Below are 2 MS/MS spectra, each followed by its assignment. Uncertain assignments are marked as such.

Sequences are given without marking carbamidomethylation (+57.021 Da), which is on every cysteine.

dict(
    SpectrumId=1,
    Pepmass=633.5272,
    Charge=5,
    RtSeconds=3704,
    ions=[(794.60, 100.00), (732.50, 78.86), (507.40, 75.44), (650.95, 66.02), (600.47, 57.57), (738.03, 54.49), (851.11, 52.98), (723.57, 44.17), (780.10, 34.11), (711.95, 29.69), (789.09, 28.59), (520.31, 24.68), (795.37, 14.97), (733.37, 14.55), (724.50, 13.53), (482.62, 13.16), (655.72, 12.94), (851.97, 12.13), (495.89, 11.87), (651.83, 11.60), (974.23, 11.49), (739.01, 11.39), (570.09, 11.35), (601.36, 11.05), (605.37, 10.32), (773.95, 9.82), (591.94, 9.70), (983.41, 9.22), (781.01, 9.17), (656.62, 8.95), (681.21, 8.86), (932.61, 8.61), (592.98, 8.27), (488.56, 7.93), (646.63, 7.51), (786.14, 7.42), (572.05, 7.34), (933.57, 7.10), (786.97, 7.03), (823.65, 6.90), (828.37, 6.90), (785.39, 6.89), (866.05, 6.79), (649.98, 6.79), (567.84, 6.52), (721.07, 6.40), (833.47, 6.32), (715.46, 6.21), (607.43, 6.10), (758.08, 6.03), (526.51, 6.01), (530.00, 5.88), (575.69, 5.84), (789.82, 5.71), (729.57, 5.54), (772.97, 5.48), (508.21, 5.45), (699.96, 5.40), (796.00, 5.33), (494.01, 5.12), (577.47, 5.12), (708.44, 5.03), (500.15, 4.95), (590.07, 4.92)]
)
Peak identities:
- b17^2+, 794.60
- y12^2+, 732.50
- y9^2+, 507.40
- y11^2+, 650.95
- y10^2+, 600.47
- b16^2+, 738.03
- b18^2+, 851.11
- y13^2+, 789.09
- b20-H2O^2+, 974.23
- b20^2+, 983.41
- b15^2+, 681.21
- b19^2+, 932.61
- b8, 715.46
Candidate: GGHAGATYIFGKSGGLILYTWPANDRPSTR
Reliability: 90%

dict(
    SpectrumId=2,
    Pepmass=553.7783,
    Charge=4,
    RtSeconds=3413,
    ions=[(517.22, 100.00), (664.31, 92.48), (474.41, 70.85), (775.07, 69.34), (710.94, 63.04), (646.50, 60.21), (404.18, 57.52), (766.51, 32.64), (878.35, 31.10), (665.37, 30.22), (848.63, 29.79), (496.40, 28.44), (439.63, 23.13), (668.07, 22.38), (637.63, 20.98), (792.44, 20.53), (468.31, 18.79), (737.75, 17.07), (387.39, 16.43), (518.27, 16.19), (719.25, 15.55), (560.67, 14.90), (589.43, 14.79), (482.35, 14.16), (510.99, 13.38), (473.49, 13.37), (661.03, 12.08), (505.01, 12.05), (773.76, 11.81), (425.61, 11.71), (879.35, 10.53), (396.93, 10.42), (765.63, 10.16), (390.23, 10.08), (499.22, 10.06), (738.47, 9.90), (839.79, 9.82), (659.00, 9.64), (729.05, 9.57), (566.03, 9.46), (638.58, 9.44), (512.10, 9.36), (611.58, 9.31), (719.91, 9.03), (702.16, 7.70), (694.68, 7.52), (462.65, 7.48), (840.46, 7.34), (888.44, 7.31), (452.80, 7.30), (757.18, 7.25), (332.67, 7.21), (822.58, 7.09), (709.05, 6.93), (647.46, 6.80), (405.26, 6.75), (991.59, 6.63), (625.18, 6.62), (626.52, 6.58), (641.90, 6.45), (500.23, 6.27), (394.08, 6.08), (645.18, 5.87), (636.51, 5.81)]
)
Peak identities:
- b6, 664.31
- y14^2+, 775.07
- b10^2+, 560.67
- b6^2+, 332.67
- y15-H2O^2+, 822.58
Candidate: LGEHNINVLEGNEQFVNSAK
Reliability: 80%
Next best: LGEHNINVLEGNEQFIDAAK selected as M+1 (confidence 5%)

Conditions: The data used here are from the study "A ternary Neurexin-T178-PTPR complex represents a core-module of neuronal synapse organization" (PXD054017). Organisms in this study: Mus musculus and Rattus norvegicus. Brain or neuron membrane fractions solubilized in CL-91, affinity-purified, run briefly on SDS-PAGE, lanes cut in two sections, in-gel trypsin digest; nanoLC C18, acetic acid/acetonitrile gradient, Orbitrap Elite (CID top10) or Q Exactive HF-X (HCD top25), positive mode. The sample: material: brain membrane fraction; treatment: affinity purification with anti-NRX3; method: Orbitrap Elite, CID top10. Digestion of the proteins employed trypsin. Fragment m/z values are accurate only to about 0.5.